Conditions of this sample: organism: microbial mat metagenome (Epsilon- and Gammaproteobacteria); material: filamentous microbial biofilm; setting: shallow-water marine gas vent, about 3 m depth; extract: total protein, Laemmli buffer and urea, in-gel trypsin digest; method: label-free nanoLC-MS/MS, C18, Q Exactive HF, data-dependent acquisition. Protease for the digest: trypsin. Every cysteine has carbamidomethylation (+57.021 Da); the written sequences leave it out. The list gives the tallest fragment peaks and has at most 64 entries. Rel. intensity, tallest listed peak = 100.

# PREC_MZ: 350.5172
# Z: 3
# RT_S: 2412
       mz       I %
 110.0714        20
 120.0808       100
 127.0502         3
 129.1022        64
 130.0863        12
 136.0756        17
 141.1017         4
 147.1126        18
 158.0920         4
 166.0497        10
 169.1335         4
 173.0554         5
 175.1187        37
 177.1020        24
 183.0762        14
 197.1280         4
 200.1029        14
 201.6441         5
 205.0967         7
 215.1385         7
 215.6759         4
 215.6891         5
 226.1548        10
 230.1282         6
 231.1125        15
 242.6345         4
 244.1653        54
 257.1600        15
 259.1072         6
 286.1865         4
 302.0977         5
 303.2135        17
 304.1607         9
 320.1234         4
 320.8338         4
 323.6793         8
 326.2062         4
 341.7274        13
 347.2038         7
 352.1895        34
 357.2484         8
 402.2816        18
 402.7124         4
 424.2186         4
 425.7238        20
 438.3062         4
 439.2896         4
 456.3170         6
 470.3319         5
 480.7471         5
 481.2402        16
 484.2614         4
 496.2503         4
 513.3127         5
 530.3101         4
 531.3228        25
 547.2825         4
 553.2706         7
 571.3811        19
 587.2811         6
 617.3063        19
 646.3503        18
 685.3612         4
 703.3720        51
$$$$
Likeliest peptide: AQFGDEVKR
ID confidence: firm
Modified residues: none; Error: -0.4 ppm; Matched intensity: 53%; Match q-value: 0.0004; Precursor neutral mass: 1048.530 Da; Order not fixed by the main ion series: A1-Q2
Peak annotations: 120.0808 immonium F, 158.0920 y1-NH3, 173.0554 int. GD, 175.1187 y1, 177.1020 int. FG-CO, 183.0762 b2-NH3, 200.1029 b2, 201.6441 y3++, 205.0967 int. FG, 257.1600 y4-H2O++, 286.1865 y2-NH3, 302.0977 int. GDE, 303.2135 y2, 320.1234 int. FGD, 323.6793 y5++, 352.1895 y6++, 402.2816 y3, 425.7238 y7++, 480.7471 y8-H2O++, 481.2402 y8-NH3++, 513.3127 y4-H2O, 531.3228 y4, 646.3503 y5, 685.3612 y6-H2O, 703.3720 y6